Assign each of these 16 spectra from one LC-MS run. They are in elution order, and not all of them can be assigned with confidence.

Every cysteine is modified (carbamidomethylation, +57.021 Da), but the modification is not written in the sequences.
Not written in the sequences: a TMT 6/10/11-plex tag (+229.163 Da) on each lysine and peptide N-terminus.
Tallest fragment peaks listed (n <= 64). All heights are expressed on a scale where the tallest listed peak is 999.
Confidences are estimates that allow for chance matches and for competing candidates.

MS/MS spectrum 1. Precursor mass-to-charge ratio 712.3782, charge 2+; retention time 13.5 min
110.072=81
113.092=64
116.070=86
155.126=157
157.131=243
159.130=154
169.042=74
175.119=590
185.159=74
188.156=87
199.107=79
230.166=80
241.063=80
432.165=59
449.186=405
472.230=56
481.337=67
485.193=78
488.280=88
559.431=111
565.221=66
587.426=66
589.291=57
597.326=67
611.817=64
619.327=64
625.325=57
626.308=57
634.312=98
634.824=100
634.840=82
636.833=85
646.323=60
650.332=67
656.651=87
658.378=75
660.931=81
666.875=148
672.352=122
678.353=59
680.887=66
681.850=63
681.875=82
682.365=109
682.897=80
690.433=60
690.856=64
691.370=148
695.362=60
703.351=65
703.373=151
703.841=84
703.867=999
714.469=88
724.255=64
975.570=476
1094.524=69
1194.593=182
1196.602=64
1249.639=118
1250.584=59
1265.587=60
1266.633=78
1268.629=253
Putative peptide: unassigned

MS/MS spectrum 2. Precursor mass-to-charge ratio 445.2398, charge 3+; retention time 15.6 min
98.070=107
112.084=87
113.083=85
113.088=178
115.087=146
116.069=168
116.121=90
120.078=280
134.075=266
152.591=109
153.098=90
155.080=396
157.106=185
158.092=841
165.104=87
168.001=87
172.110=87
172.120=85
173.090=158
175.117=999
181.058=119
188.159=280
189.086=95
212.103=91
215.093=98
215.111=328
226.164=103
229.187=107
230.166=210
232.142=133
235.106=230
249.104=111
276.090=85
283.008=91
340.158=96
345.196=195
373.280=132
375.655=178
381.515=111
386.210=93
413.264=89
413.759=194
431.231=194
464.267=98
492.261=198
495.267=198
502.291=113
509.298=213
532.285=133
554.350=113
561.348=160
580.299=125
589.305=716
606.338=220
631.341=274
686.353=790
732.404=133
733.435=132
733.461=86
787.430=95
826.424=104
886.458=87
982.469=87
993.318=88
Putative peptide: DFRPGTQAGR
ID confidence: 90%
Calculated monoisotopic mass: 1332.7101 Da; Error: -9.4 ppm; Residues whose order the peaks leave open: Q7-A8
Interpreted peaks: y1 175.117, y1-NH3 158.092, y7 686.353, y6 589.305, int PG 155.080, y2-NH3 215.111, F immonium 120.078, b3-NH3 631.341, b2 492.261, y9^2+ 495.267, b1 345.196, y4 431.231, y1-H2O 157.106, y2 232.142, y5 532.285, b9^2+ 580.299, a2 464.267, b6-NH3 886.458

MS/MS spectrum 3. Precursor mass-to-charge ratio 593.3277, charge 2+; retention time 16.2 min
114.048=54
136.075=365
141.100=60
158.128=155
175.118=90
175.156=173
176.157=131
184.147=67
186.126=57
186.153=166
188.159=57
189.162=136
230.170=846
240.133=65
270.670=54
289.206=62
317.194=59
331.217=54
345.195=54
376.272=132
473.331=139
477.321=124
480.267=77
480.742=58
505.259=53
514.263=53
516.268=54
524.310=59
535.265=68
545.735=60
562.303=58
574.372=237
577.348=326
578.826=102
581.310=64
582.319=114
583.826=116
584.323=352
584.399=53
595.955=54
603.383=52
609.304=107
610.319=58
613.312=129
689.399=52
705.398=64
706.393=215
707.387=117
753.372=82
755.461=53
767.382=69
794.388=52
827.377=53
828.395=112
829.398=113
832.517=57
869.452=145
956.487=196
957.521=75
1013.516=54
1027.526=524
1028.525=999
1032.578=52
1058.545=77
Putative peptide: SYESGGK
ID confidence: 65%
Interpreted peaks: intact tag 230.170, Y immonium 136.075, p-H2O^2+ 584.323, y4 577.348, y5 706.393, y6 869.452, y1 376.272, b3 609.304, b5 753.372, b2 480.267, a3 581.310, a1 289.206

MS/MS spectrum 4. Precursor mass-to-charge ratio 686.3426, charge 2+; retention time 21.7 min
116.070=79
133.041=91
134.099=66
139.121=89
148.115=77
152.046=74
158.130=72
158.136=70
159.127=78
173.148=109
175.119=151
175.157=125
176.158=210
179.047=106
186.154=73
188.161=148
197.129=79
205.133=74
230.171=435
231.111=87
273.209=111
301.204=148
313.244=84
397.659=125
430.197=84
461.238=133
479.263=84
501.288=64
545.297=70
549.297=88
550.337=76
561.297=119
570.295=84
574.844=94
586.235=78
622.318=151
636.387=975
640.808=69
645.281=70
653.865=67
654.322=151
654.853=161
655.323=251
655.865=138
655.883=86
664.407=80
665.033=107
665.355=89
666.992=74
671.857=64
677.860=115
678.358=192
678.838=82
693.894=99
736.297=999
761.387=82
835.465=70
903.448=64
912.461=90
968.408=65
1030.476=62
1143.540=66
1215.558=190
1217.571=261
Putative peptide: not identified

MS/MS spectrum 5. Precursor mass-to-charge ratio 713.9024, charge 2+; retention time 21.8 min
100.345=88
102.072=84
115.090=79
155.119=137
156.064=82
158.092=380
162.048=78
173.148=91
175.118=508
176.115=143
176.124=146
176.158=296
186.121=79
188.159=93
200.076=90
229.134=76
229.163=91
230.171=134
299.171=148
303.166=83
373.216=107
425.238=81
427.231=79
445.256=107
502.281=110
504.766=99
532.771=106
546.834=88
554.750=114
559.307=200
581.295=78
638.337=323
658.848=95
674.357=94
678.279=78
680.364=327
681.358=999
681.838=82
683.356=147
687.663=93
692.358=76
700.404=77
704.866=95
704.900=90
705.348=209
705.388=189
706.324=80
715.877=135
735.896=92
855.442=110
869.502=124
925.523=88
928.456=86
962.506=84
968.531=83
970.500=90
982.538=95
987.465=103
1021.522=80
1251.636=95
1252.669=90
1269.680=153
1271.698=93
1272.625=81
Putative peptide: TNGGPAQLGQVR
ID confidence: 80%
Interpreted peaks: y1 175.118, y1-NH3 158.092, b5-H2O 638.337, b4 559.307, p-NH3^2+ 705.388, int QLG 299.171, intact tag 230.171, b3 502.281, b7 855.442, b2 445.256, y10 982.538, p-H2O^2+ 704.900, b11 1252.669, y9 925.523, b8 968.531, int QLGQ 427.231, y6 700.404

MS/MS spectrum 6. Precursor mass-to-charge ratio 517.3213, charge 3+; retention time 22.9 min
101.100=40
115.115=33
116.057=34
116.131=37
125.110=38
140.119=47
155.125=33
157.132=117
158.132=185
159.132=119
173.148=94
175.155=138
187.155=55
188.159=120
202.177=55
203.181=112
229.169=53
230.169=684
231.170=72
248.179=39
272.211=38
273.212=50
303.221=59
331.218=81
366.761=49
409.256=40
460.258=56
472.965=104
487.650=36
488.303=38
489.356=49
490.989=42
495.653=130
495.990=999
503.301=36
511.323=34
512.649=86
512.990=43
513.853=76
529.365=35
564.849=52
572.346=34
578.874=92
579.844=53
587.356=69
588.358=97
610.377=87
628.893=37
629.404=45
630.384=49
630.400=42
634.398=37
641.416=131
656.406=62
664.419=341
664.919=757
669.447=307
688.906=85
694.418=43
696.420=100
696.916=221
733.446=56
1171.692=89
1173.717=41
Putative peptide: unknown

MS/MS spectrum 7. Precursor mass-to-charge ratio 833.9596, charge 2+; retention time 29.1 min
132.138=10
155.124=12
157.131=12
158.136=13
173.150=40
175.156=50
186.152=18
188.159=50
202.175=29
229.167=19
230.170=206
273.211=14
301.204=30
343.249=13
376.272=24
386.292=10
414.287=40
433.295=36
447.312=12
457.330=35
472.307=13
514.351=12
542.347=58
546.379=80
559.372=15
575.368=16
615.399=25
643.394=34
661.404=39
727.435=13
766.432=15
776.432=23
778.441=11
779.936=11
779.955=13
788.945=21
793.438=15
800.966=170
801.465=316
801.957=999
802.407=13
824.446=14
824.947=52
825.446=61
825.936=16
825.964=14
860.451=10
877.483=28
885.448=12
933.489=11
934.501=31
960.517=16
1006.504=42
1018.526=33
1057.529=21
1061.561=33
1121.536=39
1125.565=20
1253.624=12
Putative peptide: no reliable match

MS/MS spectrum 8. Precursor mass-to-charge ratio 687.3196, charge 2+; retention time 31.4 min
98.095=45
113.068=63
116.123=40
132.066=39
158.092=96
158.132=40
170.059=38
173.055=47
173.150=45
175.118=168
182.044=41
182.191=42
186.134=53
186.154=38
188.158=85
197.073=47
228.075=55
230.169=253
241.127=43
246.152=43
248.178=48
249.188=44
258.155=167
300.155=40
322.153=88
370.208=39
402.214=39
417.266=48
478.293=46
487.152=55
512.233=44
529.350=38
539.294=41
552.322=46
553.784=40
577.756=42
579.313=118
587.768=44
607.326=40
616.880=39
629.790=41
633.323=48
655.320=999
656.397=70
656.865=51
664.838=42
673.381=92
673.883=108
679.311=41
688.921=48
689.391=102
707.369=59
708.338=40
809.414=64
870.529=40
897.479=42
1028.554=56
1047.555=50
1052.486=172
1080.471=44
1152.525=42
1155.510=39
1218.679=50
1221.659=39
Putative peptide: none found

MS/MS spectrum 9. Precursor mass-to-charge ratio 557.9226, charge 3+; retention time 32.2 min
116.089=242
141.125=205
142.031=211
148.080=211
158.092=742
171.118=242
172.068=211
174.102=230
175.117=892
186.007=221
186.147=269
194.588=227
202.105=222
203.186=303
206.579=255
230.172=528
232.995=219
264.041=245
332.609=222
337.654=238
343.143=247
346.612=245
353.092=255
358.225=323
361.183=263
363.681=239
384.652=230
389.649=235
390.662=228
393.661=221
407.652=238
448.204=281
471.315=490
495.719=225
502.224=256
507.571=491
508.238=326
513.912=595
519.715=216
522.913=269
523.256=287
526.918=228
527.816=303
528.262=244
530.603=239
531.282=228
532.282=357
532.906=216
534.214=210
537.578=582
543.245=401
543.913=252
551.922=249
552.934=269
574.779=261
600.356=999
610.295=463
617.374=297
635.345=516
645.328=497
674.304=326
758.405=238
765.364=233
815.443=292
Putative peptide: not identified

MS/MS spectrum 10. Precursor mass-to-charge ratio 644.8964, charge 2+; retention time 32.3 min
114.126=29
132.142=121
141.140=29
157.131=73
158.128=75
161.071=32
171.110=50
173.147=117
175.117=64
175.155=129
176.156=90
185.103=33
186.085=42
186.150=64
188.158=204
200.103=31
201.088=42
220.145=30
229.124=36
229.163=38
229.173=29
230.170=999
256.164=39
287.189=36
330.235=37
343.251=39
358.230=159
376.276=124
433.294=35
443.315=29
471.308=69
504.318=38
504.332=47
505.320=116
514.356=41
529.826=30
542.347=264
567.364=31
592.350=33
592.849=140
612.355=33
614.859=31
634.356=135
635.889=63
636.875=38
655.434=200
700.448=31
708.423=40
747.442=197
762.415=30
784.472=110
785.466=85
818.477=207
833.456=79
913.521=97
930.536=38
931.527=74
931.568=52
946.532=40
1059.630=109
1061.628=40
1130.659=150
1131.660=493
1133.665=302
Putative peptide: LQALEEK
ID confidence: 85%
Calculated monoisotopic mass: 1287.7804 Da; Error: -1.7 ppm; Residues whose order the peaks leave open: none
Interpreted peaks: intact tag 230.170, b3 542.347, y5 818.477, b4 655.434, y4 747.442, y3 634.356, y1 376.276, y2 505.320, b5 784.472, b6 913.521, b2 471.308, p-H2O^2+ 635.889, a3 514.356, y6 946.532, b1 343.251, a2 443.315

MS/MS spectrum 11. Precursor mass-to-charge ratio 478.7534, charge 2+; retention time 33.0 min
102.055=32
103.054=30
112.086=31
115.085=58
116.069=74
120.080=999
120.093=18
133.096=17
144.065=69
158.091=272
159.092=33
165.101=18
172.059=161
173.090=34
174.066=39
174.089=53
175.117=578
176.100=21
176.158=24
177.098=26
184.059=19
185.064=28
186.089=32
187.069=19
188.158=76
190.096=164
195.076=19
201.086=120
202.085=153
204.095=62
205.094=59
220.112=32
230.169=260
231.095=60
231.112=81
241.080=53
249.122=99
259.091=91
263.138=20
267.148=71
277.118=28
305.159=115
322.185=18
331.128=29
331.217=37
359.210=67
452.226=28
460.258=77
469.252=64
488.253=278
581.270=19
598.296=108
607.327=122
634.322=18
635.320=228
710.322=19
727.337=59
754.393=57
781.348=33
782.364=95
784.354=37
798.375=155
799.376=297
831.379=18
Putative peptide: none found

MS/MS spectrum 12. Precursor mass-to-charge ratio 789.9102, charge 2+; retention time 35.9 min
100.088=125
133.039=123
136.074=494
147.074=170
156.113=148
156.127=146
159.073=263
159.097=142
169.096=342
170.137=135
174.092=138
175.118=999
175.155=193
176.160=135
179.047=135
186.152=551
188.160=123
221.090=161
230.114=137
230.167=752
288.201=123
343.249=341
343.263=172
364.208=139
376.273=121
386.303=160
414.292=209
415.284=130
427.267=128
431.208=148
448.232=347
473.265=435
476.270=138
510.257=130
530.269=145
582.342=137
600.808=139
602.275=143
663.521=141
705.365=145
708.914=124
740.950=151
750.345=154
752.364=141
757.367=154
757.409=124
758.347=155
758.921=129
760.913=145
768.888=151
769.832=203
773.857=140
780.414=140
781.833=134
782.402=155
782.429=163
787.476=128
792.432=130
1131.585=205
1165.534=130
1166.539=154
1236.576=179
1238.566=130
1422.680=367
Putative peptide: LAPAAYEADCLR
ID confidence: 60%
Interpreted peaks: y1 175.118, intact tag 230.167, Y immonium 136.074, y3 448.232, b1 343.249, b2 414.292, b9 1131.585, y11 1236.576, a2 386.303, y10 M+1 1166.539, y3-NH3 431.208, y10 1165.534, y2 288.201

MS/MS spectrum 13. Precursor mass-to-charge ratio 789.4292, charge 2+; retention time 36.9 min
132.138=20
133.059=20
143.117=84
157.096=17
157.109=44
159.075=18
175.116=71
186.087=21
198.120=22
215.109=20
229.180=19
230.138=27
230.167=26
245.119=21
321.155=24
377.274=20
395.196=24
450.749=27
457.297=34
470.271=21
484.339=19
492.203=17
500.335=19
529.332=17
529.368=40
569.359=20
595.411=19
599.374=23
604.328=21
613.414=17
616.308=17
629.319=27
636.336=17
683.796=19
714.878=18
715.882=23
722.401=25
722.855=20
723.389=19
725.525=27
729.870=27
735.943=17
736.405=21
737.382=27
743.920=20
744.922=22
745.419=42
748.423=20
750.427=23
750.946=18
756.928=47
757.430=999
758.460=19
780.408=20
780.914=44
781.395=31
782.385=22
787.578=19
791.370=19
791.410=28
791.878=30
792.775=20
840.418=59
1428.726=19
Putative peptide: LNAAM[Oxidation]SLGLEASR
ID confidence: 35%
Interpreted peaks: p-CH4SO^2+ 757.430, y1 175.116, y1-H2O 157.109, p-NH3^2+ 780.914, y7 745.419, b2 457.297, b4 599.374, a3 500.335

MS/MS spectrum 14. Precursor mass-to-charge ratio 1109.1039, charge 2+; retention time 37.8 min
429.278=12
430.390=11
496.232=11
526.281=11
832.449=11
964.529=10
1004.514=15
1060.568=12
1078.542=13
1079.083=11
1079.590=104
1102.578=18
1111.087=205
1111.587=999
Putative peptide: SDSLTVVETPPGIDSNK
ID confidence: 60%
Interpreted peaks: b8 1060.568, b6 832.449

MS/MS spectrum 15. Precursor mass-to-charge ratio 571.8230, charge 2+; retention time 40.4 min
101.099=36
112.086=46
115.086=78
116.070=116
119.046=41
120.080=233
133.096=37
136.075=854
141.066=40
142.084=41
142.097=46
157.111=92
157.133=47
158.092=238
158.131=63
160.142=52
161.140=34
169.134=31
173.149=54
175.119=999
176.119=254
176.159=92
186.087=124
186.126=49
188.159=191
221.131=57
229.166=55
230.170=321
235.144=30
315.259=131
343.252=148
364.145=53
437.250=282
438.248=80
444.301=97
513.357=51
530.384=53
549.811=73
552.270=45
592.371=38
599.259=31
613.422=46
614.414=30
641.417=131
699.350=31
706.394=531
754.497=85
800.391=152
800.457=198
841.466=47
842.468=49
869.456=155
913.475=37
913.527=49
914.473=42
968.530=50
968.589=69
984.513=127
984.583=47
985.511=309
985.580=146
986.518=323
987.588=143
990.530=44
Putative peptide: ITFDYVR
ID confidence: 85%
Calculated monoisotopic mass: 1141.6334 Da; Error: -1.8 ppm; Residues whose order the peaks leave open: none
Interpreted peaks: y1 175.119, Y immonium 136.075, b4 706.394, intact tag 230.170, y3 437.250, y1-NH3 158.092, F immonium 120.080, b5 869.456, y6 800.391, b1 343.252, a1 315.259, b2 444.301, b6 968.530, a5 M+1 842.468, a5 841.466, R-NH3 immonium 112.086, y4 552.270, y5 699.350

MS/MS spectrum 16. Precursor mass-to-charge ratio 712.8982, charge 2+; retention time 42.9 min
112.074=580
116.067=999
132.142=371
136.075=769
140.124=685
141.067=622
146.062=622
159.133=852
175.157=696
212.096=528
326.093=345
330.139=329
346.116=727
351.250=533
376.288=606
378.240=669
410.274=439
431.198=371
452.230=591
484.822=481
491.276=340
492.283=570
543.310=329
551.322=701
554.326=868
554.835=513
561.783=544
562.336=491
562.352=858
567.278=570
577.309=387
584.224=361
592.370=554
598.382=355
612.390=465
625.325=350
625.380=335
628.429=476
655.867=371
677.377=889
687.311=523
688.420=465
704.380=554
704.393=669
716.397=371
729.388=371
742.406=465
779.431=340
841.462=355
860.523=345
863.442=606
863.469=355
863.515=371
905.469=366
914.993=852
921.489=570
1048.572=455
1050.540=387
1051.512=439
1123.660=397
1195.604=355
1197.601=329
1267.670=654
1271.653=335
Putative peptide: FNSVADWK
ID confidence: 60%
Interpreted peaks: b4 677.377, y2 562.352, b6 863.442, p-NH3^2+ 704.380, b2 491.276

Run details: EVs isolated from culture medium; proteins extracted with an exosome protein kit, reduced with DTT, alkylated with iodoacetamide, trypsin digested, C18 desalted, TMT labelled, HPLC fractionated, LC-MS/MS, MaxQuant. The sample: organism: Haematococcus pluvialis; material: extracellular vesicles from culture medium; treatment: high light (350 µmol/m2/s) and sodium acetate (45 mM) stress; extract: exosome protein extraction kit, tryptic peptides; method: TMT labelling, HPLC fractionation, LC-MS/MS. The peptides come from proteins digested with trypsin.